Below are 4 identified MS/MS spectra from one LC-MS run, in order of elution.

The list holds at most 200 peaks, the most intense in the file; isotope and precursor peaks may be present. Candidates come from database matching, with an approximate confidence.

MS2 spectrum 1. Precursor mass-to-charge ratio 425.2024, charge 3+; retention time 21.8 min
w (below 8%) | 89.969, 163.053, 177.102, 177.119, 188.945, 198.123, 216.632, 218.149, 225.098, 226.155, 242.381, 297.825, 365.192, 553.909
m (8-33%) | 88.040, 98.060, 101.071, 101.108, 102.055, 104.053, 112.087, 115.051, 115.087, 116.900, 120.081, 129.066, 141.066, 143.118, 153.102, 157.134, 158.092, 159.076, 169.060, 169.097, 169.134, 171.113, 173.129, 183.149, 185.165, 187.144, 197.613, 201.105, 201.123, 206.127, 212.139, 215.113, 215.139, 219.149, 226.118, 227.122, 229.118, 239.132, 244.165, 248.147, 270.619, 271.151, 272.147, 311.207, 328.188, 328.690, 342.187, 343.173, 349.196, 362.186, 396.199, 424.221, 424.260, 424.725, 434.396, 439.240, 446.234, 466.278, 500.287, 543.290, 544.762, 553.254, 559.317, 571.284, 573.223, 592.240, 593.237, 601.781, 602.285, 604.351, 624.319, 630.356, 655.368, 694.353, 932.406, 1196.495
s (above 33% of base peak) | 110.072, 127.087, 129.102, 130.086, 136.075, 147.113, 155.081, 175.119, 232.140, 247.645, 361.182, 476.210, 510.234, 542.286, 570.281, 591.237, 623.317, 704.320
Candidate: ANRPMLDDEGR
Confidence: 99%
Other candidates: none
Marked peaks:
m/z 591.24: y5
m/z 361.18: y3
m/z 570.28: b5
m/z 476.21: y4
m/z 232.14: y2
m/z 175.12: y1
m/z 542.29: a5
m/z 704.32: y6
m/z 342.19: b3
m/z 102.06: imm E
m/z 571.28: b5 13C
m/z 104.05: imm M
m/z 112.09: imm R-NH3
m/z 553.25: b5-NH3
m/z 592.24: y5 13C
m/z 158.09: a2
m/z 88.04: imm D
m/z 543.29: a5 13C
m/z 544.76: y9 2+
m/z 601.78: y10 2+
m/z 169.06: b2-NH3
m/z 343.17: y3-H2O
m/z 593.24: y5 13C2
m/z 602.29: y10 2+ 13C
m/z 932.41: y8
m/z 215.11: y2-NH3
m/z 362.19: y3 13C
m/z 573.22: y5-H2O
m/z 439.24: b4

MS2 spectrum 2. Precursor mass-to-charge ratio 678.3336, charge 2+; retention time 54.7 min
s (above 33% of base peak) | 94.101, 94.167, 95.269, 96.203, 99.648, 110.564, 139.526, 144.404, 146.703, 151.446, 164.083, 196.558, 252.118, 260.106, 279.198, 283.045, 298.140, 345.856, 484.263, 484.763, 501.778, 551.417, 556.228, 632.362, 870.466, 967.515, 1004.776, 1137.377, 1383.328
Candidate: VC[+57.0215]EPPDEVAAIR
Confidence: 90%
Other candidates: none
Marked peaks:
m/z 484.26: y9 2+
m/z 967.52: y9
m/z 484.76: y9 2+ 13C
m/z 870.47: y8
m/z 260.11: b2

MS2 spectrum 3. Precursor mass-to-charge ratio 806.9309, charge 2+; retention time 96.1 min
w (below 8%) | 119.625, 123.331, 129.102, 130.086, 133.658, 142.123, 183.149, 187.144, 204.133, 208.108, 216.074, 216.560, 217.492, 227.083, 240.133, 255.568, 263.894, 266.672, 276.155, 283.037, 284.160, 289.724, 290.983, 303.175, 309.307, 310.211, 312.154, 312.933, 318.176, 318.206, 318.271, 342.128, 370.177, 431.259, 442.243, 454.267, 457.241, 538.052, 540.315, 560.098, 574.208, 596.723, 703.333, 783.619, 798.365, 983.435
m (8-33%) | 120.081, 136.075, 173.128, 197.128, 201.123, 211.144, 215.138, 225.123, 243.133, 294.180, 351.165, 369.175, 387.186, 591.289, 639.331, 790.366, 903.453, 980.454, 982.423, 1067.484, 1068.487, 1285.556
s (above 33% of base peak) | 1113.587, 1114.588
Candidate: ELGSIPLISSPSEQR
Confidence: 99%
Other candidates: none
Marked peaks:
m/z 1113.59: y10
m/z 1114.59: y10 13C
m/z 215.14: a2
m/z 790.37: y7
m/z 369.18: b4-H2O
m/z 225.12: b2-H2O
m/z 903.45: y8
m/z 387.19: b4
m/z 243.13: b2
m/z 303.18: y2
m/z 370.18: b4-H2O 13C
m/z 703.33: y6
Further peaks fit a co-eluting peptide: LTLSMSPDESYLEK, 2+, precursor 806.89. Ions: y2 276.16, y5 639.33, y8 980.45, y9 1067.48, y11 1285.56

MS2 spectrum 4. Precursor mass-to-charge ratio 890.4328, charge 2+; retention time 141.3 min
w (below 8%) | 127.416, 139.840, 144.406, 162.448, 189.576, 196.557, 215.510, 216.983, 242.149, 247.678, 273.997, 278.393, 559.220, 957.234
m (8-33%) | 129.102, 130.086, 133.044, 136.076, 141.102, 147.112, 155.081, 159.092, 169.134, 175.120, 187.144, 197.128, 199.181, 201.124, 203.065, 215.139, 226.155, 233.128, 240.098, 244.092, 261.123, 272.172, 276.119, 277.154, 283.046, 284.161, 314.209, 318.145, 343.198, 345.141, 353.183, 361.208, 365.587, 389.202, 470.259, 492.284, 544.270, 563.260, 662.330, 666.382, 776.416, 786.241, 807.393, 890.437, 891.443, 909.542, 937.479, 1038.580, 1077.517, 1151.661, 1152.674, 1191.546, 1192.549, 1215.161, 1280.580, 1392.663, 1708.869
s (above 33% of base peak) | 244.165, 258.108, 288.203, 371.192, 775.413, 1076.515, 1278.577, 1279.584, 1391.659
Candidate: SSTIISDWDLVC[+57.0215]DLR
Confidence: 99%
Other candidates: none
Marked peaks:
m/z 1278.58: y10
m/z 288.20: y2
m/z 258.11: b3-H2O
m/z 1279.58: y10 13C
m/z 371.19: b4-H2O
m/z 775.41: y6
m/z 1076.52: y8
m/z 1391.66: y11
m/z 1191.55: y9
m/z 890.44: p 2+
m/z 1280.58: y10 13C2
m/z 1392.66: y11 13C
m/z 563.26: y4
m/z 215.14: int TI
m/z 276.12: b3
m/z 187.14: int TI-CO
m/z 389.20: b4
m/z 1192.55: y9 13C
m/z 361.21: a4
m/z 197.13: int TI-H2O
m/z 662.33: y5
m/z 159.09: imm W
m/z 776.42: y6 13C
m/z 314.21: int IIS
m/z 1077.52: y8 13C
m/z 203.07: int SD
m/z 175.12: y1
m/z 133.04: imm C(cam)
m/z 201.12: int IS

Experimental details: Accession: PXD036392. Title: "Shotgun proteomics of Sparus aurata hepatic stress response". The sample material stems from Sparus aurata. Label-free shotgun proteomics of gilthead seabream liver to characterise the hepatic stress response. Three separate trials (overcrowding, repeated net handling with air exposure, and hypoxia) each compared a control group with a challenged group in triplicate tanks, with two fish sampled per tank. Sample conditions: material: liver; trial: net handling; time: 45 days. Cleavage enzyme: trypsin. Acquisition was done on Q Exactive.